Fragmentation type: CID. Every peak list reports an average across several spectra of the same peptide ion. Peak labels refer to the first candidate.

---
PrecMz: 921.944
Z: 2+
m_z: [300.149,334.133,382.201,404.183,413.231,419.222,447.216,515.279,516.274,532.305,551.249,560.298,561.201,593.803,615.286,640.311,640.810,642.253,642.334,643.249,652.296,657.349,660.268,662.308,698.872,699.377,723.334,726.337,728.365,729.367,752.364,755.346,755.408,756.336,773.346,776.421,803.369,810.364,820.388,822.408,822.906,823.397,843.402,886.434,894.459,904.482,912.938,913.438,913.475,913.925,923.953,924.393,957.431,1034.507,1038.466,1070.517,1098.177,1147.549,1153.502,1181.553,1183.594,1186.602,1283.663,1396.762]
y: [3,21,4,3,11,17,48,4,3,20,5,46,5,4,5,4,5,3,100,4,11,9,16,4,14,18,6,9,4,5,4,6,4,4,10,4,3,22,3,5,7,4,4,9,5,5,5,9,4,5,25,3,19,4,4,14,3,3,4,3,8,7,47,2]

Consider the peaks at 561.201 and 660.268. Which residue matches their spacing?
A difference of 99.067 is observed; it matches valine (V), residue mass 99.068.

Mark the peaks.
m/z 404.183: y3
m/z 551.249: y4
m/z 652.296: y5
m/z 723.334: y6
m/z 810.364: y7
m/z 957.431: y8
m/z 1070.517: y9
m/z 1183.594: y10
m/z 561.201: b6
m/z 660.268: b7
m/z 773.346: b8
m/z 886.434: b9
m/z 642.253: b7-H2O
m/z 755.346: b8-H2O
m/z 419.222: int LFSA
m/z 756.336: b8-H2O iso1

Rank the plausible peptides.
* SAGGC(cam)QVLLFSATFNDR - 0.99

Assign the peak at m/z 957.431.
That peak, m/z 957.431, is y8: the last 8 residues (FSATFNDR), charge 1+.

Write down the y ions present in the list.
y3, y4, y5, y6, y7, y8, y9 and y10.

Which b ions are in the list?
b6, b7, b8 and b9.